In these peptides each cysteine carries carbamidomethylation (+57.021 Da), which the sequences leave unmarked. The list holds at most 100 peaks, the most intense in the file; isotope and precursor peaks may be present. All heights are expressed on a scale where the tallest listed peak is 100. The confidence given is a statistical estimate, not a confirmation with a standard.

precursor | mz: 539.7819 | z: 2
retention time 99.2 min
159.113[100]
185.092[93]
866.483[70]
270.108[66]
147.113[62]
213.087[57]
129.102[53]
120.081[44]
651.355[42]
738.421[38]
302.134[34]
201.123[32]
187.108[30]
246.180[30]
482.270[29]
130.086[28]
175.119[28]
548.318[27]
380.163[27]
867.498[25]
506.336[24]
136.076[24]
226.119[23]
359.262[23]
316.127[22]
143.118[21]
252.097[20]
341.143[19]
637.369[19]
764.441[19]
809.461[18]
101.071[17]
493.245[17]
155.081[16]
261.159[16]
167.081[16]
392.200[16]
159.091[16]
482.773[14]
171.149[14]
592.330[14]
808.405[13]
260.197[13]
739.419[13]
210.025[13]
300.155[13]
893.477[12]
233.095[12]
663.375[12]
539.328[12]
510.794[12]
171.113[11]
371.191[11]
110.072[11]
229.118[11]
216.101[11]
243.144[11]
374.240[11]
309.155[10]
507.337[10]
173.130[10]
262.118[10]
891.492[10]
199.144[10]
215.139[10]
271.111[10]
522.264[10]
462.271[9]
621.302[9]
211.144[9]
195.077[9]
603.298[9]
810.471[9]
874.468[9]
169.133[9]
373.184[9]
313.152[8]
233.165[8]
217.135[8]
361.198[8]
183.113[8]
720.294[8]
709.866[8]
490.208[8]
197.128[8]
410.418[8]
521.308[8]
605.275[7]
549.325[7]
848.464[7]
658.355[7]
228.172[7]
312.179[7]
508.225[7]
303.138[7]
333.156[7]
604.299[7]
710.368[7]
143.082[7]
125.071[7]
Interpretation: DPGATMFLVK (0.99)
PTMs: none
Calculated monoisotopic mass: 1077.5529 Da
Backbone bonds with an ion: 9 of 9
Protein match: methylmalonate-semialdehyde dehydrogenase (CoA acylating) (DPMN_094828, A0A9D4L5R8)
Location: 202-211
Precursor neutral mass: 1077.549 Da
Labelled peaks:
y1 147.113
y2 246.180
y3 359.262
y4 506.336
y5 637.369
y6 738.421
y7 809.461
y8 866.483
y9²⁺ 482.270
b2 213.087
b3 270.108
b4 341.143
b7 720.294
y1-H2O 129.102
y1-NH3 130.086
y2-H2O 228.172
y6-NH3²⁺ 361.198
y8-H2O 848.464
b2-H2O 195.077
b3-H2O 252.097
a2 185.092
a4 313.152
int. PGA 226.119
int. TMF 380.163
int. MFL 392.200
int. TMFL 493.245
int. PGATMF 605.275
F immonium 120.081
b3 isotope 271.111
y9²⁺ isotope 482.773
y4 isotope 507.337
y6 isotope 739.419
y7 isotope 810.471

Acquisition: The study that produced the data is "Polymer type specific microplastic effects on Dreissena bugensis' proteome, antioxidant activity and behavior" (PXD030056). This one is from Dreissena rostriformis bugensis. Sample conditions: material: digestive gland. Digested with trypsin. These spectra were measured on Q Exactive HF-X.